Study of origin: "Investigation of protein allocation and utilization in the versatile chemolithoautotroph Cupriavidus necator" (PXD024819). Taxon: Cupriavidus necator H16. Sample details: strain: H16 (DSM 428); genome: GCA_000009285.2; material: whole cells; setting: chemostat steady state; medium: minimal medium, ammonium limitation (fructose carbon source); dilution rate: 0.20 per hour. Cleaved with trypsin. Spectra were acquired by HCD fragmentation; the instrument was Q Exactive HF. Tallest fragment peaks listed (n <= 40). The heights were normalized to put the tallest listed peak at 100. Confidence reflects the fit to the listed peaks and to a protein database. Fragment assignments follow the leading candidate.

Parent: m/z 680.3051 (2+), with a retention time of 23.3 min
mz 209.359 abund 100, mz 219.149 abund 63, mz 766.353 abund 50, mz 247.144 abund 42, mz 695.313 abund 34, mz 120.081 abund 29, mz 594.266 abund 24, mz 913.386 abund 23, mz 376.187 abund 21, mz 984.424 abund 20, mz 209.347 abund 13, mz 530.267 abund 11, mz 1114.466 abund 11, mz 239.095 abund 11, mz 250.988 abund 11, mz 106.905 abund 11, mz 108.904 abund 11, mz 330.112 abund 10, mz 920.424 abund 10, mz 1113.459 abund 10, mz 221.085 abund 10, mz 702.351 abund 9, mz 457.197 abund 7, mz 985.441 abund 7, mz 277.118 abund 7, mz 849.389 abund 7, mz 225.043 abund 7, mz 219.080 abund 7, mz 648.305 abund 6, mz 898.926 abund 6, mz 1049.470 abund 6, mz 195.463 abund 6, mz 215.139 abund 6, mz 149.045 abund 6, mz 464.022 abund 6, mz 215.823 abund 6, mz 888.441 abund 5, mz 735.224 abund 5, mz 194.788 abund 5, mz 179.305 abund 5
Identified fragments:
y7	695.313
y9 +M[Oxidation]A	913.386
y9++	457.197
y10 +A	984.424
y11 +E	1113.459
b2 +VF	247.144
b3 +E	376.187
y6-CH4SO	530.267
y8-CH4SO	702.351
y9-CH4SO	849.389
y10-CH4SO	920.424
y11-CH4SO	1049.470
a2	219.149
parent-CH4SO++	648.305
AM[Oxidation] internal	219.080
FE internal	277.118
imm(F)	120.081
y11 iso1	1114.466
ID: VFEAM[Oxidation]ATGM[Oxidation]AGSR
ID confidence: secure
Could also be: n/a
Modified residues: oxidation on M5 and oxidation on M9 | Precursor error: -0.2 ppm | Intensity explained: 50% | Backbone bonds with an ion: 4 of 12 | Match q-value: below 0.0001 | Protein match: 3-Hydroxyisobutyrate dehydrogenase (H16_A3004, Q0K7E1) | Location: 208-220 | Organism: Cupriavidus necator